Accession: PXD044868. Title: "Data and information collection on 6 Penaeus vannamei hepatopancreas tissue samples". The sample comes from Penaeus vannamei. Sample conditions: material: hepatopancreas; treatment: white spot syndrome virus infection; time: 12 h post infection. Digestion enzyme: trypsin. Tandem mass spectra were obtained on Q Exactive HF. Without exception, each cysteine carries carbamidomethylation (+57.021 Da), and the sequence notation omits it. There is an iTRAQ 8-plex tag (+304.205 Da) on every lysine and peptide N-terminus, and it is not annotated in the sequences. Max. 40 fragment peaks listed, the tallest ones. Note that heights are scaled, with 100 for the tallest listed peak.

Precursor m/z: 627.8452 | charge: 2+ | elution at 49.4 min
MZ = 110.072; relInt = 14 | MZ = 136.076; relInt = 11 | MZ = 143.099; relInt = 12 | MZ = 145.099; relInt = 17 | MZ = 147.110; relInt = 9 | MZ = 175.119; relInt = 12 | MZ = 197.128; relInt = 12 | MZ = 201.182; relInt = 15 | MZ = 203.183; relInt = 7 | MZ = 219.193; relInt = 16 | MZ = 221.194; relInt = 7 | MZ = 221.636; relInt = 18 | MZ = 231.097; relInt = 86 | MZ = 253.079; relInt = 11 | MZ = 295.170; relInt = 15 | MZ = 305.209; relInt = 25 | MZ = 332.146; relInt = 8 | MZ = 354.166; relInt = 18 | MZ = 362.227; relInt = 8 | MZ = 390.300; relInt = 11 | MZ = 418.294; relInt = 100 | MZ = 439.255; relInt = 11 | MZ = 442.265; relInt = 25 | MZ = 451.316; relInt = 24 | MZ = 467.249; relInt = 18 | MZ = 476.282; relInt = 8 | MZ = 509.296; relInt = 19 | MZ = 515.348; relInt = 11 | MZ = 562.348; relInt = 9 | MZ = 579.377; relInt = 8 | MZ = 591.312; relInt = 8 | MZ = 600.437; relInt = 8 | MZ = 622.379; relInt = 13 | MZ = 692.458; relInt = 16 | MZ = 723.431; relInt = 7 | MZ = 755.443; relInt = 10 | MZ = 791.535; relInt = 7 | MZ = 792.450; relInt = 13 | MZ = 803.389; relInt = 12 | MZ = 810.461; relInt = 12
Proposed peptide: GFLTSITPD (high)
Chemical formula: C50[13C]7H91N12[15N]O18
Precursor error: -4.1 ppm
Cleavages seen: 7 of 8
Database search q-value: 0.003
Source protein: Fibronectin type-III domain-containing protein (C7M84_005575, A0A3R7SUM1)
Peak identities: 231.097 [y2]; 332.146 [y3]; 362.227 [b1]; 509.296 [b2]; 622.379 [b3]; 723.431 [b4]; 810.461 [b5]; 792.450 [b5-H2O]; 305.209 [cleaved tag]